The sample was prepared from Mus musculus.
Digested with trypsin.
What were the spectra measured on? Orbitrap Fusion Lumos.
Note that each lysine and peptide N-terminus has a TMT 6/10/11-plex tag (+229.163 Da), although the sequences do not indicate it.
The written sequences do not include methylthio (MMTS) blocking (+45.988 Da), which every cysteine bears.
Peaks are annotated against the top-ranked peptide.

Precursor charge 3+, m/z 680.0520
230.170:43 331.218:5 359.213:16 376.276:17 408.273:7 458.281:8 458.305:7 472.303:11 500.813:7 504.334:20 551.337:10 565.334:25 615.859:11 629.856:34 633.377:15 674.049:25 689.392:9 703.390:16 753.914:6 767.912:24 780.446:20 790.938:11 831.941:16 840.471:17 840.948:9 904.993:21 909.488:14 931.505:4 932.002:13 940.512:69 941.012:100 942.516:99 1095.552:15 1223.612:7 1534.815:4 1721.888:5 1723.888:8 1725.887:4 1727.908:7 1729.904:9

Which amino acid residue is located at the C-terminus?
Lysine, i.e. K.

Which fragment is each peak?
376.276: y1 | 504.334: y2 | 633.377: y3 | 780.446: y4 | 909.488: y5 | 1095.552: y7 | 1223.612: y8 | 790.938: y9(2+) | 840.471: y10(2+) | 359.213: b1 | 458.281: b2 | 408.273: b3(2+) | 472.303: b4(2+) | 500.813: b5(2+) | 565.334: b6(2+) | 629.856: b7(2+) | 703.390: b8(2+) | 1534.815: b9 | 767.912: b9(2+) | 831.941: b10(2+) | 331.218: a1 | 674.049: parent-18(3+) | 230.170: tag ion

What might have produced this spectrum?
EVKQGEEFEQK
ID confidence: 99%

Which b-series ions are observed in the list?
b1, b2, b3, b4, b5, b6, b7, b8, b9 and b10.

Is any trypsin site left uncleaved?
No cut occurred after K3, so the count is 1.

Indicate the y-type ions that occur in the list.
y1, y2, y3, y4, y5, y7, y8, y9 and y10.